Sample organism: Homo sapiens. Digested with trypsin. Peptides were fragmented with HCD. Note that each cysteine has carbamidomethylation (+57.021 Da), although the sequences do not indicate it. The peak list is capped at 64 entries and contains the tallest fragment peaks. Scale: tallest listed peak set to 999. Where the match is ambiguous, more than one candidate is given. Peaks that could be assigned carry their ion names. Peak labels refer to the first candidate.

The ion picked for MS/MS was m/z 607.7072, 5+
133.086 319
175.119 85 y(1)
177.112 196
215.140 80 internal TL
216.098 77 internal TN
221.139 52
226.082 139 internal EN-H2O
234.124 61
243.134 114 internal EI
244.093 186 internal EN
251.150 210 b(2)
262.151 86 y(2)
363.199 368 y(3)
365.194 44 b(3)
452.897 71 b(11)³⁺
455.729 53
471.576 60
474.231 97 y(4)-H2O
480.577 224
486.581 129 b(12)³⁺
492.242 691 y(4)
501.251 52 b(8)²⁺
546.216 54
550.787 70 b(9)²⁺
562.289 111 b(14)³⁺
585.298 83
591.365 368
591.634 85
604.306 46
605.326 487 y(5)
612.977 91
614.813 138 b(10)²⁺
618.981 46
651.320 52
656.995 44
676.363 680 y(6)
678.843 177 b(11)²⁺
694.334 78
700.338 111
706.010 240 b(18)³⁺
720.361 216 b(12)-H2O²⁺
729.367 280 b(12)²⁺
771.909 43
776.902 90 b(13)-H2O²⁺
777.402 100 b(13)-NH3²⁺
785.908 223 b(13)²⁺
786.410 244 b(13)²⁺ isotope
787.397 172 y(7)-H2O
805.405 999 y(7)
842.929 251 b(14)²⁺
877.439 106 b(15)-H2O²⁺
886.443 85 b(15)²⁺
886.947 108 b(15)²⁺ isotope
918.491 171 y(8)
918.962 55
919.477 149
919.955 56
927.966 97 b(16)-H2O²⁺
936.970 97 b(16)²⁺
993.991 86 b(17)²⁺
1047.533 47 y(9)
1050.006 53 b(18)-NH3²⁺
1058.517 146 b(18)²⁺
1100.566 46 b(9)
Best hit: LHNKENQHVQQTLNSTNEIEALETSR with an M+1 precursor - 0.90
Elemental formula: C125H205N41O47; Calculated mass: 3032.4912 Da; Share of listed intensity explained: 77%; Bond coverage: 20 of 25; Protein match: F-box only protein 5 (FBXO5, Q9UKT4); Protein positions: 115-140